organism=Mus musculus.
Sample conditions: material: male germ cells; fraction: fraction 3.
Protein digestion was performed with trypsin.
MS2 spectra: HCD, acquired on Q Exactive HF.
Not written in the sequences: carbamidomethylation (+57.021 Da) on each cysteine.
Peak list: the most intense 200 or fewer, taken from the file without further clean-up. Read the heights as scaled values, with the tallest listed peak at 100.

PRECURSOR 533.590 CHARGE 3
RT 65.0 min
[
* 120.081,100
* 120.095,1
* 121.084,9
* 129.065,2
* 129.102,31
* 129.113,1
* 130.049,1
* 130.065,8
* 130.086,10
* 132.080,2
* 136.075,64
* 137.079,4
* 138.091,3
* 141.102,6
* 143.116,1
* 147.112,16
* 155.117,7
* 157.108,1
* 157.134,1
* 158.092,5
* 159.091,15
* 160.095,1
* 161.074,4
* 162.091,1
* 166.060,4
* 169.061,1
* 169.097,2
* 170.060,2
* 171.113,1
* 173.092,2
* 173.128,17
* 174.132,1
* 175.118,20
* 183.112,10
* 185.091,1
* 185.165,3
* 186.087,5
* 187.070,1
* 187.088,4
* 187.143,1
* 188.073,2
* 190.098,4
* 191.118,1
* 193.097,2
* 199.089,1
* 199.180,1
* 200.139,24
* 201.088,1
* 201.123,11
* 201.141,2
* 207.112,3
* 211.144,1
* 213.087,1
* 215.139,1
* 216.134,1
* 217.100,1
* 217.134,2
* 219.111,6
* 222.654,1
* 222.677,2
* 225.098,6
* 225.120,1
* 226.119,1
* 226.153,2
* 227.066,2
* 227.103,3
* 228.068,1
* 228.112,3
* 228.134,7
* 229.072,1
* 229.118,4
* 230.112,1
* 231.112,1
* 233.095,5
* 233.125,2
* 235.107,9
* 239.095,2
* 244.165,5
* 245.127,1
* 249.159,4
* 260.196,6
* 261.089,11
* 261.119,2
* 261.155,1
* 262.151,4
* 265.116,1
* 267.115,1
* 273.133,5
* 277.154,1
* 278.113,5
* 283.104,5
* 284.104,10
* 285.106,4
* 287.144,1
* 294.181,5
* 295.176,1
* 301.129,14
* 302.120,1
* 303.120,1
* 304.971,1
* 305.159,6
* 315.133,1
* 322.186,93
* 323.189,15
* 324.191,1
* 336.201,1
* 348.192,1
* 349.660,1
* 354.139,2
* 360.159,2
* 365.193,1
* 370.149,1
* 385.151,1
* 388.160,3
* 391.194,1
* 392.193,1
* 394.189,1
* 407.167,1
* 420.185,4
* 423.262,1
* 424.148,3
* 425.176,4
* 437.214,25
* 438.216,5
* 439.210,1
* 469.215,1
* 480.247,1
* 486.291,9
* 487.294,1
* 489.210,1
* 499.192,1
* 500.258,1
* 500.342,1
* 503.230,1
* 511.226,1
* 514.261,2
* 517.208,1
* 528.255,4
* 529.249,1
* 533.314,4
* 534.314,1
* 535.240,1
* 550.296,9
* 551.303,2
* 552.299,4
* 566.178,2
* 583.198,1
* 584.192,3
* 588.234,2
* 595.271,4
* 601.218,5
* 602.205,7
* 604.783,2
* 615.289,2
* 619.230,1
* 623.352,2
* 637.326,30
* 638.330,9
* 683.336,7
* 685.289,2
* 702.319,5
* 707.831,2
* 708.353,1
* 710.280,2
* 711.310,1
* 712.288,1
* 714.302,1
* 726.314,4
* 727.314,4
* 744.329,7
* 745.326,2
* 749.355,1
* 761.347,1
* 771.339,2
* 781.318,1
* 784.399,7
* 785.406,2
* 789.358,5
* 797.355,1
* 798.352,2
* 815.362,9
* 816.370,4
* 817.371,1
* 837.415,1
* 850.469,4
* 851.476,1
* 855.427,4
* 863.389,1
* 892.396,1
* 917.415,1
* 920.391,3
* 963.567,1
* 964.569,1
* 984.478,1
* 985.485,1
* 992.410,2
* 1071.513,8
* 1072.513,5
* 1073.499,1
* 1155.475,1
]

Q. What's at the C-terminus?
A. That is arginine (R).

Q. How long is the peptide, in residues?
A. 13 residues long.

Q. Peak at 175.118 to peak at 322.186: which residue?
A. The gap comes to 147.068. The residue that fits is phenylalanine (F), residue mass 147.068.

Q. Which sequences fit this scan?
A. NLYHSEAFSIN[Deamidated]FR
Probability: 0.99

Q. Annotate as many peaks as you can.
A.
ion	m/z
immonium F	120.081
y2	322.186
immonium Y	136.075
y5	637.326
y3	437.214
a2	200.139
y1	175.118
int(SI-CO)	173.128
y2 isotope	323.189
int(YH)	301.129
int(SI)	201.123
int(SI-H2O)	183.112
y4	550.296
y5 isotope	638.330
b7	815.362
immonium F isotope	121.084
int(FS)	235.107
y9	1071.513
b2	228.134
b6	744.329
y6	784.399
int(HS)	225.098
y3++	219.111
y2-NH3	305.159
y9 isotope	1072.513
y1-NH3	158.092
y3 isotope	438.216
int(YH-CO)	273.133
y3-NH3	420.185
int(IN[Deamidated])	229.118
immonium Y isotope	137.079
int(LY-CO)	249.159
b6-NH3	727.314
int(HSEA)	425.176
b7 isotope	816.370
b6-H2O	726.314
y7	855.427
b4	528.255
int(FS-CO)	207.112
int(YHS)	388.160
b5	615.289
int(HSE)	354.139
b6 isotope	745.326
b7-NH3	798.352
a2 isotope	201.141
int(EA-CO)	173.092
y10++	604.783
y4 isotope	551.303
y6 isotope	785.406
b7-H2O	797.355
y8	984.478
immonium R	129.113
int(EA)	201.088
b4-NH3	511.226
y8 isotope	985.485
int(YHS-H2O)	370.149
y7-H2O	837.415
b3	391.194
b7 2nd isotope	817.371
int(SI-CO) isotope	174.132
y1-H2O	157.108
int(FSI)	348.192
a4	500.258
y2 2nd isotope	324.191
int(LY)	277.154

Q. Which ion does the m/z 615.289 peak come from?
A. m/z 615.289 is labelled b5, which refers to the first 5 residues (NLYHS), charge 1+.

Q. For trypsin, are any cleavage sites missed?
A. None were missed.